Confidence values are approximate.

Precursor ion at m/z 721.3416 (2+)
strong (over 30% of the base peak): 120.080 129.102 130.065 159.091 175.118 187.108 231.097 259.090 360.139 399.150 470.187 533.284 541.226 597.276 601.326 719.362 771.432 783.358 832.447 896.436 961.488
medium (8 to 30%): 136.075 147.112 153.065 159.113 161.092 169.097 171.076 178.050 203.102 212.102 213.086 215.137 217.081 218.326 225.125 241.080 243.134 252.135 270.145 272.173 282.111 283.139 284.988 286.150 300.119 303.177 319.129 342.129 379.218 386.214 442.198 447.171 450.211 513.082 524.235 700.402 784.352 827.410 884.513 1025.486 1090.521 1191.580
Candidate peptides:
  VSTEELWFM[Oxidation]QR, probability 99%
Chemical formula: C64H96N16O20S; Calculated monoisotopic mass: 1440.6708 Da; Error: -1.5 ppm; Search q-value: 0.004; Protein: Dipeptidyl-peptidase 5 (AFUA_2G09030, P0C959); Residues: 594-604; Measured neutral mass: 1440.669 Da
Fragment annotation:
mz,ion
175.118,y1
303.177,y2
450.211,y3
597.276,y4
783.358,y5
896.436,y6
1025.486,y7
187.108,b2
286.150,y2-NH3
386.214,y3-CH4SO
533.284,y4-CH4SO
719.362,y5-CH4SO
832.447,y6-CH4SO
961.488,y7-CH4SO
1191.580,y9-CH4SO
169.097,b2-H2O
270.145,b3-H2O
159.113,a2
342.129,TEE-H2O internal
360.139,TEE internal
447.171,STEE internal
120.080,F immonium
159.091,W immonium

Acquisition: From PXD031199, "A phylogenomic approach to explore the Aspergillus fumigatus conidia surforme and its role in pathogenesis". Sample details: material: conidial surface peptides (trypsin shaving); medium: potato dextrose agar. The proteins had been digested by trypsin. Recorded on Q Exactive HF.